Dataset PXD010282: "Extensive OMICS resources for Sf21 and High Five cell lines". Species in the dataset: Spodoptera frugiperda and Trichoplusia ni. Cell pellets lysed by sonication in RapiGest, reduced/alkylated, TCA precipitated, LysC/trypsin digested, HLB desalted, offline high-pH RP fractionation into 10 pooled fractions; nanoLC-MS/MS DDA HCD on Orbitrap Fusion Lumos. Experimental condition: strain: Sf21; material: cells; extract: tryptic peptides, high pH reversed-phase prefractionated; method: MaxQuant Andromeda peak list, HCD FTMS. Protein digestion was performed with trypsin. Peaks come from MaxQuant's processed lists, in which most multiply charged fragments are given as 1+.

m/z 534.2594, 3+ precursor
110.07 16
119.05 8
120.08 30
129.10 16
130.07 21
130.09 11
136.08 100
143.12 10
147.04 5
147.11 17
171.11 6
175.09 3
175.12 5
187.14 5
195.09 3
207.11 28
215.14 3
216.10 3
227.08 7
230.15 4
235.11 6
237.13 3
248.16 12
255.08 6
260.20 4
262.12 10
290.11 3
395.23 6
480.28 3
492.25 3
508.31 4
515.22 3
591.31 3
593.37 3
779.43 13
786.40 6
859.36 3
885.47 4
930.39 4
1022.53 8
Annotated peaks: 147.11 [y(1) +K], 248.16 [y(2) +T], 395.23 [y(3) +F], 508.31 [y(4) +I], 786.40 [y(6) +YD], 885.47 [y(7) +V], 1022.53 [y(8) +H], 235.11 [b(2) +YA], 129.10 [y(1)-H2O], 130.09 [y(1)-NH3], 230.15 [y(2)-H2O], 207.11 [a(2)], 216.10 [int NT], 237.13 [int HV], 515.22 [int HVYD], 110.07 [Imm-H], 120.08 [Imm-F], 136.08 [Imm-Y]
Top hit: YANTEHVYDIFTK
Confidence: 99%
Chemical formula: C74H105N17O23; Monoisotopic mass: 1599.7569 Da; Precursor error: -0.3 ppm; Explained intensity: 68%